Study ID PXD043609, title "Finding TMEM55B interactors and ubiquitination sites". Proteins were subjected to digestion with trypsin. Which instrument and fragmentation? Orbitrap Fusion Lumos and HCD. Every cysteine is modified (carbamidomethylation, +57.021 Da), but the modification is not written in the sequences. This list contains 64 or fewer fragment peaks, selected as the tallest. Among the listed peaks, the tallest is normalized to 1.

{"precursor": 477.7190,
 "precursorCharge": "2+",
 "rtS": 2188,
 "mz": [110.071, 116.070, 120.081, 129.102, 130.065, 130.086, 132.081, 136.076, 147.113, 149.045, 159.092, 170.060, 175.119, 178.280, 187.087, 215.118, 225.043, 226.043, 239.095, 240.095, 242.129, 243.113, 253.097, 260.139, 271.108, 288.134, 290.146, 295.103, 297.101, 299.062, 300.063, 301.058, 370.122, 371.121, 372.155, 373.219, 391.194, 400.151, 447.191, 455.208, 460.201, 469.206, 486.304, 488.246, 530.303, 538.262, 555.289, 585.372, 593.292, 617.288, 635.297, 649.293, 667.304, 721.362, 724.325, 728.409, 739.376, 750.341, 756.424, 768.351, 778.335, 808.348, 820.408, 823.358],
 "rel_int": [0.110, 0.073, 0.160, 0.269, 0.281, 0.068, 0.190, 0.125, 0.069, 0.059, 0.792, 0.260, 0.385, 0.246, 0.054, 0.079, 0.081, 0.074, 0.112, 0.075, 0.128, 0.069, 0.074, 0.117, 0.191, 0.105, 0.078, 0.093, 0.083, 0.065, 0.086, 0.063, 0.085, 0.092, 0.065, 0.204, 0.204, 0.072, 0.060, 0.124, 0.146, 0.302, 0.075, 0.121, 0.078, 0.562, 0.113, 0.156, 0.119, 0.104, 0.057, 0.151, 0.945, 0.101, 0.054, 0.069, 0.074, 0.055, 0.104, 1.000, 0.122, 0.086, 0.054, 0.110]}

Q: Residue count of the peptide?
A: Residues: 7.

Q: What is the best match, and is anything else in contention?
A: WTEFTDR [high]

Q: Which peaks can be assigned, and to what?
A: 120.081 -> immonium F, 159.092 -> immonium W, 175.119 -> y(1), 260.139 -> a(2), 288.134 -> b(2), 290.146 -> y(2), 391.194 -> y(3), 469.206 -> prec-NH3++, 538.262 -> y(4), 649.293 -> y(5)-H2O, 667.304 -> y(5), 750.341 -> y(6)-H2O, 768.351 -> y(6)